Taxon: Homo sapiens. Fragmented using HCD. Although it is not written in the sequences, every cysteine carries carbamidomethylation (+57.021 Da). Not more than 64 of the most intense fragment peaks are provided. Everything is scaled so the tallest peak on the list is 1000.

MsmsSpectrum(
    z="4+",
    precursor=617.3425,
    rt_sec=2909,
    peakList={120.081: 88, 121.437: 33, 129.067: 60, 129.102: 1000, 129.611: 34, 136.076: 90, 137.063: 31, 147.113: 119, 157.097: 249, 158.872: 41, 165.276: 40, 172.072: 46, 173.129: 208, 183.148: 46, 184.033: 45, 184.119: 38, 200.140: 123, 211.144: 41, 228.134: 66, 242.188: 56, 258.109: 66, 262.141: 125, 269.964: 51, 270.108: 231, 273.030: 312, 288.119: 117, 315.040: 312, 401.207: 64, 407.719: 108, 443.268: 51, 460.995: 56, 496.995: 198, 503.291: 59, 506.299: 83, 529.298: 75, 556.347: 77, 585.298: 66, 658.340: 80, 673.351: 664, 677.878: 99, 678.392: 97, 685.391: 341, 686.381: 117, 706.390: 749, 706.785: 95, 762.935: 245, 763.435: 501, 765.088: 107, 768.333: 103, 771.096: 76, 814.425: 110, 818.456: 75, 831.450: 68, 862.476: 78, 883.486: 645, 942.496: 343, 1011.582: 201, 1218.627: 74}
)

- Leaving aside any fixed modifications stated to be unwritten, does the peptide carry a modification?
  The answer is no.

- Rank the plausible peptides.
  NLKSIEEQLGTEIKPIPSNIDK (near certain, 99%)

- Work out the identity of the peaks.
  147.113 = y1 | 262.141 = y2 | 673.351 = y6 | 883.486 = y8 | 1011.582 = y9 | 506.299 = y9++ | 677.878 = y12++ | 706.390 = y13++ | 762.935 = y14++ | 228.134 = b2 | 443.268 = b4 | 556.347 = b5 | 685.391 = b6 | 814.425 = b7 | 407.719 = b7++ | 942.496 = b8 | 129.102 = y1-H2O | 818.456 = y15-NH3++ | 200.140 = a2 | 183.148 = internal PI-CO | 211.144 = internal PI | 242.188 = internal LK | 258.109 = internal EQ | 270.108 = internal GTE-H2O | 288.119 = internal GTE